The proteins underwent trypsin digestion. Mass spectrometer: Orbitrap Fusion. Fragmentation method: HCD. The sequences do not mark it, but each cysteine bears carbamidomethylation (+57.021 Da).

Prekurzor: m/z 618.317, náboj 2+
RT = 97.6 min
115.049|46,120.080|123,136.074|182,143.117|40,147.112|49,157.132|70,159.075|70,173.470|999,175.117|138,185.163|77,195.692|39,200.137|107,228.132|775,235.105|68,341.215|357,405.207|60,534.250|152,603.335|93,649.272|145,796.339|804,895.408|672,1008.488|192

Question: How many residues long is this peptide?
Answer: Peptide length = 10 residues.

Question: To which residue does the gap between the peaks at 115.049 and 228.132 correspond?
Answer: The gap amounts to 113.083; the matching residue is leucine or isoleucine (L/I) at residue mass 113.084.

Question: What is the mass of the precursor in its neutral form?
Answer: 1234.619 Da. Working: subtract the proton mass 1.00728 from the m/z, then multiply by 2.

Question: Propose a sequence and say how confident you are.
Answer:
- (+43.01)-ALLVFDETER: highly likely

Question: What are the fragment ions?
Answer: y(6) 796.339 | b(2) 228.132 | y(7) 895.408 | b(3) 341.215 | y(8) 1008.488 | y(4) 534.250 | y(5) 649.272 | y(1) 175.117 | Imm-F 120.080 | a(2) 200.137 | y(3) 405.207 | b(1) 115.049

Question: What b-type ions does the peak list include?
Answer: b1, b2 and b3.

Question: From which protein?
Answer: Collagen alpha-1(XII) chain (ROHU_016329, A0A498NK49), residues 2069 to 2078; the same sequence is also encoded elsewhere (other genes: 1).

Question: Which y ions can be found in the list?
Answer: y1, y3, y4, y5, y6, y7 and y8.

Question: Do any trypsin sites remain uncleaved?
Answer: No missed cleavages.